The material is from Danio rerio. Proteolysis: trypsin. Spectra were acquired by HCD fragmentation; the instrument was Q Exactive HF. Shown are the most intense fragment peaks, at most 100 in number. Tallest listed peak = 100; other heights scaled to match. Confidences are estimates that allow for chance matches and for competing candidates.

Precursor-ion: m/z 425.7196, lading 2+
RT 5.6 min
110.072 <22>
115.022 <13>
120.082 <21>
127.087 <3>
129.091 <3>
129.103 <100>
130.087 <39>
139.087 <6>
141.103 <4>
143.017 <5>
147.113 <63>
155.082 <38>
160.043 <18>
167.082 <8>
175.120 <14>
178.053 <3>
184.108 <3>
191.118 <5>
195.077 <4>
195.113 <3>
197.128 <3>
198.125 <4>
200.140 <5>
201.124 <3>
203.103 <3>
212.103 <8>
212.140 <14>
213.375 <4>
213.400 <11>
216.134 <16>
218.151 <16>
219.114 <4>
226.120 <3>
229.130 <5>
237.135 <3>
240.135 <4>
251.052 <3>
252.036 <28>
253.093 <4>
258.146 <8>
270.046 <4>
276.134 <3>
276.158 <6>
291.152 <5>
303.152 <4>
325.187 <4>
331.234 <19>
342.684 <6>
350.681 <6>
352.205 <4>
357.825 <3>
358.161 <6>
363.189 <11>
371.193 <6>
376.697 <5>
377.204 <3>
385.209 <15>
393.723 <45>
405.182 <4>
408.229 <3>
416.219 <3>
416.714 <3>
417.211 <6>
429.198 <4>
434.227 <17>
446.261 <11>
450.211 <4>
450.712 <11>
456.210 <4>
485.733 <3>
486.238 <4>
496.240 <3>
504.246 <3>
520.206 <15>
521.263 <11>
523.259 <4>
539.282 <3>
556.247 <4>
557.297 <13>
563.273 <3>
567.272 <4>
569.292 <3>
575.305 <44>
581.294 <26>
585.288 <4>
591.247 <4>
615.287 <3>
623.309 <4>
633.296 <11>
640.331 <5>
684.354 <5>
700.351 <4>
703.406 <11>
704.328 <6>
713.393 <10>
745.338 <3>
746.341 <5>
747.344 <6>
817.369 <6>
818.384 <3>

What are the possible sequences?
M[Oxidation]KEDLAK [0.99]

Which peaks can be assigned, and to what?
129.103 is y1-H2O | 130.087 is y1-NH3 | 147.113 is y1 | 200.140 is y2-H2O | 201.124 is y2-NH3 | 212.140 is b2-CH4SO | 218.151 is y2 | 276.134 is b2 | 331.234 is y3 | 352.205 is y6(2+) | 358.161 is internal EDL | 393.723 is parent-CH4SO(2+) | 405.182 is b3 | 416.714 is parent-H2O(2+) | 417.211 is parent-NH3(2+) | 429.198 is internal EDLA | 446.261 is y4 | 456.210 is b4-CH4SO | 520.206 is b4 | 557.297 is y5-H2O | 569.292 is b5-CH4SO | 575.305 is y5 | 615.287 is b5-H2O | 633.296 is b5 | 640.331 is b6-CH4SO | 703.406 is y6 | 704.328 is b6